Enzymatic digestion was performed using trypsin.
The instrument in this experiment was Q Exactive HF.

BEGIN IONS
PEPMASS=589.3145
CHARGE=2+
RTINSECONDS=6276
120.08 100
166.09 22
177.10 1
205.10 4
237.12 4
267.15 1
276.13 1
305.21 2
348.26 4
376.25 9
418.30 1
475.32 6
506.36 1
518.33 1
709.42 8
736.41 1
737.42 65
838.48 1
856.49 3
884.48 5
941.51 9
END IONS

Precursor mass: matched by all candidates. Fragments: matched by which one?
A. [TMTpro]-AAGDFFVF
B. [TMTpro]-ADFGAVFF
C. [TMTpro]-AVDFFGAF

Which one? C, [TMTpro]-AVDFFGAF.

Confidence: almost certain
Marked peaks: 166.09 = y1 +F, 237.12 = y2 +A, 376.25 = b1 +[TMTpro]-A, 475.32 = b2 +V, 737.42 = b4 +DF, 884.48 = b5 +F, 941.51 = b6 +G, 276.13 = y3-18, 348.26 = a1, 709.42 = a4, 856.49 = a5, 177.10 = internal FG-28, 205.10 = internal FG, 120.08 = immonium F, 305.21 = cleaved tag